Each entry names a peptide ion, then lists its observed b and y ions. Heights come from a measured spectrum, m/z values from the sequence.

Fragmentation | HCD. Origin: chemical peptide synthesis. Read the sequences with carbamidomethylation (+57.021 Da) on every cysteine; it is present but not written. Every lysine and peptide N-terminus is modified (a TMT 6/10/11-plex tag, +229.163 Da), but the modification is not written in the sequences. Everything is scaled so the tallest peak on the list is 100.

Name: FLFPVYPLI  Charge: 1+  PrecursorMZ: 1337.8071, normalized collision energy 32
245.1860 2 y2
342.2387 17 y3
377.2386 33 b1
490.3227 65 b2
505.3021 9 y4
637.3911 100 b3
701.4232 6 y6
734.4438 15 b4
833.5123 42 b5
996.5756 25 b6

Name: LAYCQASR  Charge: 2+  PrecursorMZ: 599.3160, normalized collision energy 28
175.1190 67 y1
262.1510 7 y2
333.1881 12 y3
343.2543 100 b1
414.2914 49 b2
461.2467 8 y4
577.3547 77 b3
621.2773 20 y5
737.3854 23 b4
784.3406 36 y6
855.3777 83 y7
865.4440 28 b5
936.4811 38 b6
1023.5131 33 b7

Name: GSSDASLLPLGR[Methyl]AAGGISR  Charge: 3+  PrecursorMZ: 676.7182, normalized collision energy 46
175.1190 65 y1
262.1510 9 y2
287.1917 11 b1
374.2237 10 b2
432.2565 7 y4
461.2557 12 b3
489.2780 11 y5
534.8173 7 y11^2+
560.3151 15 y6
576.2827 93 b4
631.3522 23 y7
647.3198 56 b5
726.9359 12 y15^2+
734.3518 100 b6
784.4493 7 y16^2+
827.4597 10 b16^2+
847.4359 30 b7
960.5200 10 b8
1068.6272 3 y11

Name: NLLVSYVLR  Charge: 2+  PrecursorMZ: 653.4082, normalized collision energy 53
175.1190 84 y1
288.2030 11 y2
344.2131 96 b1
387.2714 7 y3
457.2972 100 b2
550.3348 5 y4
570.3813 86 b3
637.3668 3 y5
669.4497 35 b4
736.4352 3 y6
756.4817 16 b5

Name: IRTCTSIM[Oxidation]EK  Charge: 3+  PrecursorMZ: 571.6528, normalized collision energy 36
250.1813 12 b2^2+
300.7052 10 b3^2+
326.6805 12 y3^2+
343.2543 8 b1
376.2757 88 y1
380.7205 8 b4^2+
383.2225 2 y4^2+
431.2443 21 b5^2+
474.7603 77 b6^2+
499.3554 4 b2
505.3183 100 y2
531.3024 67 b7^2+
600.4031 6 b3
604.8201 10 b8^2+
652.3537 52 y3
669.3414 6 b9^2+
760.4337 8 b4
765.4378 8 y4
852.4698 6 y5
861.4814 4 b5
948.5134 27 b6
1061.5975 19 b7

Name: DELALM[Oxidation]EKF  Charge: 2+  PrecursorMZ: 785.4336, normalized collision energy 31
345.1971 60 b1
474.2397 80 b2
523.3442 60 y2
587.3238 80 b3
652.3867 40 y3
658.3609 100 b4
702.8941 40 b8^2+
983.5433 40 y6

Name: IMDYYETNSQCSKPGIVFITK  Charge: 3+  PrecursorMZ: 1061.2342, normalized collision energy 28
343.2543 18 b1
376.2757 23 y1
474.2948 11 b2
477.3234 16 y2
589.3217 58 b3
590.4075 8 y3
730.9839 7 y9^2+
737.4759 14 y4
752.3850 6 b4
774.4999 6 y10^2+
836.5443 19 y5
854.5152 13 y11^2+
915.4484 9 b5
918.5445 7 y12^2+
962.0605 8 y13^2+
1019.0820 9 y14^2+
1040.0000 100 b13^2+
1044.4910 12 b6
1069.6058 16 y15^2+
1103.7026 61 y8
1117.0371 6 b15^2+
1134.1271 12 y16^2+
1173.5791 19 b16^2+
1215.6588 9 y17^2+
1223.1134 12 b17^2+
1296.6476 9 b18^2+
1297.1904 50 y18^2+
1353.1896 8 b19^2+
1420.2241 15 y20^2+

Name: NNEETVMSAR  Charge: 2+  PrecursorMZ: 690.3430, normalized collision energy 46
175.1190 100 y1
246.1561 17 y2
333.1881 16 y3
344.2131 34 b1
458.2561 28 b2
464.2286 16 y4
563.2970 14 y5
587.2986 49 b3
664.3447 24 y6
716.3412 73 b4
793.3873 15 y7
817.3889 66 b5
916.4573 16 b6
922.4299 5 y8
1036.4728 6 y9
1047.4978 5 b7

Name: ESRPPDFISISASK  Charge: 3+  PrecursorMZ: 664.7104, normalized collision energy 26
456.2429 100 b6^2+
621.3769 33 y4
686.3771 17 b10^2+
1081.6455 33 y8

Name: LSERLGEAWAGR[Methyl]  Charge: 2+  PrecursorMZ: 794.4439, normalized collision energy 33
189.1346 100 y1
246.1561 10 y2
317.1932 8 y3
343.2543 31 b1
430.2863 11 b2
503.2725 9 y4
507.7927 14 b7^2+
515.2831 38 y9^2+
543.3113 9 b8^2+
559.3289 28 b3
574.3096 65 y5
623.3204 11 y11^2+
636.3509 12 b9^2+
671.8694 10 b10^2+
700.3802 9 b11^2+
715.4300 33 b4
760.3737 20 y7
873.4577 34 y8
1014.5781 36 b7
1029.5588 12 y9
1399.7532 28 b11

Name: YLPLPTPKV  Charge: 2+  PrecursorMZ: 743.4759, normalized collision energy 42
393.2336 100 b1
475.3441 5 y2
506.3176 51 b2
572.3969 79 y3
603.3704 7 b3
673.4446 7 y4
716.4544 12 b4
770.4974 37 y5
883.5814 4 y6
914.5549 2 b6
980.6342 9 y7
1093.7183 1 y8

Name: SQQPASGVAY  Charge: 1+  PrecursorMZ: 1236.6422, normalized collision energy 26
317.2022 3 b1
445.2608 16 b2
573.3194 100 b3
664.3301 29 y7
670.3721 5 b4
741.4092 31 b5
792.3887 6 y8
828.4413 36 b6
885.4628 29 b7
920.4472 3 y9
984.5312 89 b8
1055.5682 69 b9

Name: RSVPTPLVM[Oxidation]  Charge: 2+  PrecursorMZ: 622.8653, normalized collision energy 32
166.0532 24 y1
265.1216 22 y2
378.2057 1 y3
385.7397 7 b5^2+
386.2713 1 b1
434.2661 12 b6^2+
473.3033 3 b2
475.2585 14 y4
490.8082 100 b7^2+
540.3423 69 b8^2+
572.3718 9 b3
673.3589 3 y6
770.4722 26 b5
980.6090 45 b7
1079.6775 15 b8

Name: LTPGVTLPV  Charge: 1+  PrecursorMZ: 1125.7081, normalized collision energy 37
215.1390 19 y2
328.2231 3 y3
343.2543 80 b1
444.3019 100 b2
598.3762 38 b4
697.4446 42 b5
798.4922 45 b6
911.5764 8 b7